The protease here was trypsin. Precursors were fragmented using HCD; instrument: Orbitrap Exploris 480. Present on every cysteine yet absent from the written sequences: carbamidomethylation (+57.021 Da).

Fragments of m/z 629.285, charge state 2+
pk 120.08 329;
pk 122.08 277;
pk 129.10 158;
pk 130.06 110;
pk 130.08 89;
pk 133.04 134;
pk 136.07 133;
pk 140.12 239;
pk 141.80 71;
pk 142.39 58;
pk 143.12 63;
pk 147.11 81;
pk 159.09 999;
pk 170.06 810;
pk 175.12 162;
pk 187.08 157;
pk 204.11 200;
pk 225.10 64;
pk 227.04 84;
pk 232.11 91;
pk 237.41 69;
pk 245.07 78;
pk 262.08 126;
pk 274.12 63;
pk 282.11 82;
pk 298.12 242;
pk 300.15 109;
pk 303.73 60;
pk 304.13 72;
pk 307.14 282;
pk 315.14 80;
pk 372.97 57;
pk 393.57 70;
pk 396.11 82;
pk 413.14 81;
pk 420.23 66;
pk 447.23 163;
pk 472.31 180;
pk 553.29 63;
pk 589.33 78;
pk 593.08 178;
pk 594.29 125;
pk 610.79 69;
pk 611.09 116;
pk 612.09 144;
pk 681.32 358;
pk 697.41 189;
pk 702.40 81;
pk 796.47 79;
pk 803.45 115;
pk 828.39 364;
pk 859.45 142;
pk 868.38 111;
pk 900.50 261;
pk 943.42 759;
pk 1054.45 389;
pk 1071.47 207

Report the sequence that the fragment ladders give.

The precursor m/z of 629.285 at charge 2+ translates to a neutral mass of 1256.555 Da.

y series (read from the C-terminus; start 19.018, water plus a proton):
y1 175.12: +156.10 = R
y 447.23: +272.11 = an unresolved gap
y 594.29: +147.06 = F
y 681.32: +87.03 = S
y 828.39: +147.07 = F
y 943.42: +115.03 = D
y 1071.47: +128.05 = Q
What remains between the final y ion and the whole peptide (MH+)? 186.09 = W

Reading, N- to C-terminus: WQDFSF{272.11}R (unresolved stretches are given as masses).

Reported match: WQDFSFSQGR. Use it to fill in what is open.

- SQG: calculated 272.112, observed 272.11
Peptide mass: 1256.557 Da (calculated).

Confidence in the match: very high
Peak labels: imm W at 159.09, y8 at 943.42, y9-NH3 at 1054.45, y7 at 828.39, y6 at 681.32, imm F at 120.08, b2-NH3 at 298.12, y9 at 1071.47, y4 at 447.23, y1 at 175.12, y5 at 594.29, b3-NH3 at 413.14, b2 at 315.14